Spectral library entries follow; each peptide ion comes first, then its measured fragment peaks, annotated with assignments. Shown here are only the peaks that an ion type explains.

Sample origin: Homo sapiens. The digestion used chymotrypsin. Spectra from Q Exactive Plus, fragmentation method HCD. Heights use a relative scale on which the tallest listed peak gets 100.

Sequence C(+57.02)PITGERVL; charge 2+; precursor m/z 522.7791
102.055	19	imm E
132.102	38	y1
133.043	21	a1
230.096	11	a2
258.090	9	b2
371.174	36	b3
442.764	15	y8++
457.235	11	b8++
513.774	32	prec-H2O++
556.309	11	y5-NH3
573.337	39	y5
674.384	100	y6
787.468	45	y7
884.518	13	y8
Confidence in the match: confident, 99%

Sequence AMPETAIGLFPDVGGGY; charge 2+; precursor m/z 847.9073
120.081	10	imm F
136.075	17	imm Y
175.090	5	a2
182.081	36	y1
199.107	4	internal PE-CO
213.087	29	internal PD
227.102	19	internal PE
239.102	30	y2
242.150	4	internal AIG
271.140	4	internal VGGG
296.123	8	y3
310.139	15	internal PET-H2O
312.154	26	internal PDV
318.181	4	internal GLF
328.149	20	internal PET
335.134	9	y4-H2O
353.145	13	y4
360.155	14	internal FPD
369.176	10	internal PDVG
399.187	23	internal PETA
426.197	6	internal PDVGG
452.213	18	y5
459.226	11	internal FPDV
483.217	7	internal PDVGGG
512.273	18	internal PETAI
569.292	10	internal PETAIG
583.247	6	b6-H2O
646.281	6	y7-H2O
664.291	100	y7
714.345	8	b7
771.368	10	b8
811.357	65	y8
866.444	5	b9-H2O
884.453	9	b9
981.465	4	y10
Confidence in the match: confident, 99%

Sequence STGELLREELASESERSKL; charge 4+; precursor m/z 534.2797
102.055	30	imm E
132.102	26	y1
161.092	91	a2
171.076	18	b2-H2O
189.086	57	b2
228.097	13	b3-H2O
360.205	12	y6++
468.242	28	y8++
503.762	22	y9++
511.929	10	y13+++
529.776	26	prec-H2O++++
530.026	28	prec-NH3++++
549.628	16	y14+++
549.962	20	y14+++ isotope
587.324	30	y15+++
630.332	13	y16+++
630.670	20	y16+++ isotope
632.372	10	y5
649.344	100	y17+++
719.404	47	y6
823.933	16	y14++
848.443	24	y7
880.481	18	y15++
917.469	19	y8-H2O
935.476	49	y8
1006.514	22	y9
Confidence in the match: confident, 99%

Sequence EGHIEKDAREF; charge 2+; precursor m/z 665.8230
110.071	43	imm H
195.089	6	internal GH
223.155	8	internal HI-CO
251.149	11	internal HI
277.118	3	y2-H2O
296.134	3	a3
306.119	31	b3-H2O
324.130	86	b3
409.220	12	a4
419.202	11	b4-H2O
437.213	23	b4
504.261	3	y8++
509.757	4	b9-H2O++
518.762	8	b9++
522.266	79	y4
548.246	10	b5-H2O
566.256	15	b5
572.790	52	y9++
574.281	5	b10-H2O++
574.772	4	b10-NH3++
583.284	16	b10++
601.301	26	y10++
637.294	21	y5
656.817	100	prec-H2O++
676.344	3	b6-H2O
765.388	34	y6
791.366	14	b7-H2O
809.378	15	b7
876.412	7	y7-H2O
894.430	78	y7
1007.514	47	y8
Confidence in the match: confident, 99%

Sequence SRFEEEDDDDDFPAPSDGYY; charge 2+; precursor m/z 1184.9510
120.081	5	imm F
136.075	21	imm Y
141.102	2	internal PA-CO
157.097	3	internal PS-CO
169.097	5	internal PA
182.081	5	y1
185.092	6	internal PS
193.097	5	internal GY-CO
221.092	2	internal GY
227.114	2	b2-NH3
244.140	2	b2
282.108	7	internal PSD-H2O
300.118	27	internal PSD
336.118	9	internal DGY
345.143	7	y2
353.182	2	internal PAPS
357.140	18	internal PSDG
423.150	4	internal SDGY
468.207	11	internal PAPSD
517.192	3	y4
520.199	28	internal PSDGY
525.229	3	internal PAPSDG
604.225	2	y5
649.293	5	b5
683.266	9	y6-H2O
701.276	100	y6
772.312	7	y7
778.335	5	b6
851.354	4	y8-H2O
869.365	32	y8
893.361	8	b7
1008.387	7	b8
1016.432	5	y9
1123.413	7	b9
1238.441	8	b10
1335.455	3	b11-H2O
1353.469	35	b11
1472.543	4	a12
1482.527	2	b12-H2O
1500.537	30	b12
1597.591	2	b13
1640.634	12	a14
1650.626	3	b14-H2O
1668.629	32	b14
Confidence in the match: confident, 99%

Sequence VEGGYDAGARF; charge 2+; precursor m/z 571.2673
102.055	9	imm E
120.081	8	imm F
136.075	18	imm Y
159.077	4	internal EG-CO
166.086	6	y1
169.061	2	internal EG-H2O
187.071	2	internal EG
200.103	3	internal AGA
201.123	71	a2
229.118	34	b2
244.093	2	internal EGG
278.114	2	internal GGY
286.139	4	b3
322.188	3	y2
343.162	2	b4
393.142	2	internal GGYD
393.226	2	y3
450.245	18	y4
521.282	36	y5
636.309	26	y6
799.372	8	y7
856.392	10	y8
896.395	2	y9-NH3
913.414	100	y9
1024.449	5	y10-H2O
1042.457	24	y10
Confidence in the match: confident, 99%